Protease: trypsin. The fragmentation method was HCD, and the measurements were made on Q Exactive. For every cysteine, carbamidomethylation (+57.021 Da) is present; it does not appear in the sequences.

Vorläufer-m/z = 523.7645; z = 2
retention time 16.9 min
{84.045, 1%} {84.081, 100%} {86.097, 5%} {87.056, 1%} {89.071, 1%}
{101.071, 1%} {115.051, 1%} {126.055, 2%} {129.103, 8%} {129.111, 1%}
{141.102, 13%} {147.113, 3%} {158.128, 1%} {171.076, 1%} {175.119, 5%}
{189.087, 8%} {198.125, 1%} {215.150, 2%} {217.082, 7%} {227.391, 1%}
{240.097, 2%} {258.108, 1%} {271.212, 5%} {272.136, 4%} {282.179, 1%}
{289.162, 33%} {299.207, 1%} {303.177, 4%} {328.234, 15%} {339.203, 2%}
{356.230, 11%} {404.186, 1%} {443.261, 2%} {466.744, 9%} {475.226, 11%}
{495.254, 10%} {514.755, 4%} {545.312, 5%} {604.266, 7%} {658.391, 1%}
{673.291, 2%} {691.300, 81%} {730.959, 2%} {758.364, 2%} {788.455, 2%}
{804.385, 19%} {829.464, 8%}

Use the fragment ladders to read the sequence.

Charge 2+ and m/z 523.7645 put the neutral mass of the precursor at 1045.514 Da.

Take water plus a proton (19.018) as the start and read the y series from the C-terminus:
y1 175.119: +156.101 = R
y2 289.162: +114.043 = N
y3 404.186: +115.024 = D
y4 475.226: +71.040 = A
y5 604.266: +129.040 = E
y6 691.300: +87.034 = S
y7 804.385: +113.085 = L/I
The last y ion falls 242.14 short of MH+, which corresponds to a gap that could be E + L/I, or K + N

b ions in order from the N-terminus, measured from a proton (1.007):
b 356.230: +355.223 = an unread stretch
b 443.261: +87.031 = S
b 758.364: +315.103 = a gap that could be E + W
From the final b ion to the full peptide (MH+, water subtracted): 270.15 = a gap that could be N + R

From these steps alone: (242.14 Da)LSEADNR. L is written for L/I.

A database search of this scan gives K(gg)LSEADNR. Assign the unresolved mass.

242.14: K(gg), 242.138 by calculation
The peptide's calculated mass is 1045.515 Da.

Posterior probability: 0.99
Annotation: y(6) = 691.300 | y(2) = 289.162 | y(7) = 804.385 | a(2) = 328.234 | b(2) = 356.230 | y(4) = 475.226 | int. SE-CO = 189.087 | int. SE = 217.082 | y(5) = 604.266 | y(1) = 175.119 | imm. L/I = 86.097 | prec-H2O(2+) = 514.755 | y(2)-NH3 = 272.136 | b(3) = 443.261 | b(2)-NH3 = 339.203 | y(6)-H2O = 673.291 | b(6) = 758.364 | a(1) = 215.150 | y(3) = 404.186 | imm. E-H2O = 84.045 | imm. N = 87.056